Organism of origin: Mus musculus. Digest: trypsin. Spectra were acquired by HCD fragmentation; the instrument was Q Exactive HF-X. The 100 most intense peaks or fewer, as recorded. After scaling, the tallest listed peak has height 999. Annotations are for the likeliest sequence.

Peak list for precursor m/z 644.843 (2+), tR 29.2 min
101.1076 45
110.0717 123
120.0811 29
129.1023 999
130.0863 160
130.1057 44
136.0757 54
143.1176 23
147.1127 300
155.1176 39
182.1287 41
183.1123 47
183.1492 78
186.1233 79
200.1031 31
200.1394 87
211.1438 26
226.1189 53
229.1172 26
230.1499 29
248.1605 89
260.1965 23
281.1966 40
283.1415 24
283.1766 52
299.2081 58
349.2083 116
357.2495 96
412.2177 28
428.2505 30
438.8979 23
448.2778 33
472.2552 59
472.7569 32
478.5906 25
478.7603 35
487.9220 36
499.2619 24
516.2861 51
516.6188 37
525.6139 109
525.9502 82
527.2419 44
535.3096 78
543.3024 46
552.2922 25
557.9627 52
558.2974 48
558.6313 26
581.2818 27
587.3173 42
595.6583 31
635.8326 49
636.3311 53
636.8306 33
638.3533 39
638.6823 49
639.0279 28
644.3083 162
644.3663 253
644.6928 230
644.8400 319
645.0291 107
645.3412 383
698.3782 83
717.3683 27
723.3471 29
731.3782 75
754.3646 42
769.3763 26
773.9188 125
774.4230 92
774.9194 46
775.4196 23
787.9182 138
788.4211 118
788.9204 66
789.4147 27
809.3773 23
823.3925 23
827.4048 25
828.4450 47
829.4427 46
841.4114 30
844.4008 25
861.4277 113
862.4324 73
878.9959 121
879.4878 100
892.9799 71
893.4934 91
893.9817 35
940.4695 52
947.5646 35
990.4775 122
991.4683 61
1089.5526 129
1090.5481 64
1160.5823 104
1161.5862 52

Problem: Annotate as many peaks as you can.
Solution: 101.11 -> a(1), 129.10 -> y(1)-H2O, 130.09 -> y(1)-NH3, 130.11 -> y(1)-H2O 13C, 136.08 -> Y immonium, 147.11 -> y(1), 182.13 -> b(2)-H2O, 183.11 -> b(2)-NH3, 200.14 -> b(2), 230.15 -> y(2)-H2O, 248.16 -> y(2), 281.20 -> b(3)-H2O, 299.21 -> b(3), 349.21 -> y(3), 428.25 -> b(4), 448.28 -> y(4), 535.31 -> y(5), 635.83 -> prec-H2O++, 636.33 -> prec-NH3++, 636.83 -> prec-NH3++ 13C, 644.84 -> prec++, 645.34 -> prec++ 13C, 698.38 -> y(6), 823.39 -> b(7)-H2O, 841.41 -> b(7), 844.40 -> y(7)-NH3, 861.43 -> y(7), 862.43 -> y(7) 13C, 940.47 -> b(8), 990.48 -> y(8), 1089.55 -> y(9), 1090.55 -> y(9) 13C, 1160.58 -> y(10), 1161.59 -> y(10) 13C

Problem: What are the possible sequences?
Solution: {"KAVEYYSVTTK": "99%"}

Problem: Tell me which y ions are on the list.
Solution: y1, y2, y3, y4, y5, y6, y7, y8, y9 and y10.

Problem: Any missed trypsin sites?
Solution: Yes; the enzyme missed 1, after K1.

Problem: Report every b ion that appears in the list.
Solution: b2, b3, b4, b7 and b8.